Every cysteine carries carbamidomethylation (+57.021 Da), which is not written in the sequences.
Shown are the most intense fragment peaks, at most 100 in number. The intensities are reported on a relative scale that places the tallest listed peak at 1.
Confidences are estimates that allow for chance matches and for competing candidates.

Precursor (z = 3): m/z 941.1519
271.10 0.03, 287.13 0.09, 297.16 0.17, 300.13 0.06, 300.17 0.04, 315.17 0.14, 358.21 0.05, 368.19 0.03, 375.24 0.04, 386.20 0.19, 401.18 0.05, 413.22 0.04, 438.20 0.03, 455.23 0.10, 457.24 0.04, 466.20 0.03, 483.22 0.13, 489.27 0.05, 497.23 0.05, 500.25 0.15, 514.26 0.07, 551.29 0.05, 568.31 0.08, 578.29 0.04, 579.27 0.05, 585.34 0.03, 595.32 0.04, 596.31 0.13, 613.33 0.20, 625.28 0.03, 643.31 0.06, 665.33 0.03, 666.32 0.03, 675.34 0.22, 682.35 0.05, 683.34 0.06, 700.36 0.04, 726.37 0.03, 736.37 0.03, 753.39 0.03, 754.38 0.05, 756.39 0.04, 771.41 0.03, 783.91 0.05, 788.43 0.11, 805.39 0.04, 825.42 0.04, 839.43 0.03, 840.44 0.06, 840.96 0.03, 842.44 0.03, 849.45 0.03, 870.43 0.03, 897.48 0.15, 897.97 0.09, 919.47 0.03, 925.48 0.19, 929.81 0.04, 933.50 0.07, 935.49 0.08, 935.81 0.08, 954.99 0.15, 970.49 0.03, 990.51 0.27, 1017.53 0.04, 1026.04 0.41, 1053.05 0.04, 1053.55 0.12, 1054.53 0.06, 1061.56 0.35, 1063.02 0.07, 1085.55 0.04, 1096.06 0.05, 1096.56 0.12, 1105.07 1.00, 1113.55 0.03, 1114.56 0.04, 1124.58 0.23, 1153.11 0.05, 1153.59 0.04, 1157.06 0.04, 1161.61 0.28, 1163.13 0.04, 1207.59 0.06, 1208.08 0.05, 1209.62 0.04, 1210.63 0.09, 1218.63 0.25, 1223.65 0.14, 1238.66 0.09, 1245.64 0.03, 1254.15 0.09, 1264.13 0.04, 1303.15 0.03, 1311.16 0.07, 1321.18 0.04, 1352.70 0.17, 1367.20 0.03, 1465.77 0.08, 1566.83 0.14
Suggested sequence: VTNANLSAAADNLTLEVAQHLGENTVR
Probability: 0.99
Could also be: none
Modifications: none; Formula: C118H197N37O43; Backbone bonds with an ion: 21 of 26; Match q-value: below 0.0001; Precursor neutral mass: 2820.434 Da; Residues whose order the peaks leave open: V1-T2, N12-L13, G22-E23, T25-R27
Fragment annotation: 287.13 int TNA, 297.16 b3-H2O, 300.13 int NAN, 315.17 b3, 358.21 y3-NH3, 368.19 b4-H2O, 375.24 y3, 386.20 b4, 413.22 int NANL, 483.22 b5-NH3, 489.27 y4, 500.25 b5, 585.34 a6, 595.32 b6-H2O, 596.31 b6-NH3, 613.33 b6, 675.34 y6, 682.35 b7-H2O, 683.34 b7-NH3, 700.36 b7, 753.39 b8-H2O, 754.38 b8-NH3, 771.41 b8, 783.91 y14^2+, 788.43 y7, 825.42 b9-NH3, 842.44 b9, 897.48 y16^2+, 925.48 y8, 935.49 precursor-NH3^3+, 954.99 y17^2+, 990.51 y18^2+, 1017.53 b20^2+, 1026.04 y19^2+, 1053.05 y20-NH3^2+, 1053.55 y9, 1061.56 y20^2+, 1096.06 y21-H2O^2+, 1096.56 y21-NH3^2+, 1105.07 y21^2+, 1124.58 y10, 1153.11 y22-NH3^2+, 1161.61 y22^2+, 1209.62 y23-H2O^2+, 1218.63 y23^2+, 1223.65 y11, 1245.64 y24-NH3^2+, 1254.15 y24^2+, 1311.16 y25^2+, 1352.70 y12, 1465.77 y13, 1566.83 y14

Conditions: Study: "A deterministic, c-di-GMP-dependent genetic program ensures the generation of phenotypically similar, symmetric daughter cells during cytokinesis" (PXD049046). Origin (species): Myxococcus xanthus. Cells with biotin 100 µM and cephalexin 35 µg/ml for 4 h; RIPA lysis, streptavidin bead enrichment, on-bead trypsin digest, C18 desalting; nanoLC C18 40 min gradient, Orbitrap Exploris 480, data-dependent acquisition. The sample: material: cells; treatment: biotin 100 µM and cephalexin 35 µg/ml; time: 4 h; medium: 1% CTT liquid medium; extract: streptavidin enrichment of biotinylated proteins, on-bead tryptic digest. Protease: trypsin. Fragment spectra were generated by HCD and measured on Orbitrap Exploris 480.